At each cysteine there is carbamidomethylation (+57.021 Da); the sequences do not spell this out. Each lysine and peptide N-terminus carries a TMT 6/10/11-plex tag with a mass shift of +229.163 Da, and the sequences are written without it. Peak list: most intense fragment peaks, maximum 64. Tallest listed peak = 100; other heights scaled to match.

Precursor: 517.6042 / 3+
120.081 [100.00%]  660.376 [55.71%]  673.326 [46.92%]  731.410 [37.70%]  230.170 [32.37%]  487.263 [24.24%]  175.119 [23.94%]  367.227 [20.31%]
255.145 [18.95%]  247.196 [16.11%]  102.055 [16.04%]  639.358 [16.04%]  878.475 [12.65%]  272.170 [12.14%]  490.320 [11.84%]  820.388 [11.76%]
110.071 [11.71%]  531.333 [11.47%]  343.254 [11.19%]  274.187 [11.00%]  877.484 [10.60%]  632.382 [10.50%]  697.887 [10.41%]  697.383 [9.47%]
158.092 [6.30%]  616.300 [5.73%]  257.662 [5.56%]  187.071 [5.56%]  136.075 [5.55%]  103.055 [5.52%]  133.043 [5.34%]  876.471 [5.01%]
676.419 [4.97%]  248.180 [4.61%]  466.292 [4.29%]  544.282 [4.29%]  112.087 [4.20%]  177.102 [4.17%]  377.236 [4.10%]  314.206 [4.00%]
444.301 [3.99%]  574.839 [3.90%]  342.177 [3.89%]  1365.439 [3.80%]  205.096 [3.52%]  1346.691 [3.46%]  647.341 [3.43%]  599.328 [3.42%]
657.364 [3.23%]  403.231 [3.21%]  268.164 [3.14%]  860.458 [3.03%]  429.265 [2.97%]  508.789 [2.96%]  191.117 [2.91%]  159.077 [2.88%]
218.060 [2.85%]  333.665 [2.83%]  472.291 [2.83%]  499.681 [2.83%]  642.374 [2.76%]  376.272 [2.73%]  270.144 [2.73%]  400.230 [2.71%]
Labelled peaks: y1 175.119; y2 272.170; y3 400.230; y4 487.263; y5 616.300; y6 673.326; y7 820.388; b1 343.254; b2 444.301; b3 531.333; b4 660.376; b5 731.410; b6 878.475; y1-NH3 158.092; y2-NH3 255.145; b4-H2O 642.374; b6-H2O 860.458; a4 632.382; int GE-CO 159.077; int FG-CO 177.102; int GE 187.071; int FG 205.096; Imm-E 102.055; Imm-R-NH3 112.087; Imm-F 120.081; tag ion 230.170
Peptide call: ITSEAFGESQPR, 0.99
Mods: only the fixed ones
Elemental formula: C64[13C]4H108N17[15N]O23
Error: -2.0 ppm
Share of listed intensity explained: 67%
Cleavages seen: 11 of 11
Precursor neutral mass: 1549.791 Da
Order taken from the database: none

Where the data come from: organism=Qipengyuania flava. Conditions of this sample: strain: 21-3; genome: CP032228; material: cells; genotype: wild type; medium: 2216E marine broth in artificial seawater. Digestion protease: trypsin. The measurements used Q Exactive Plus as the mass spectrometer and HCD for fragmentation.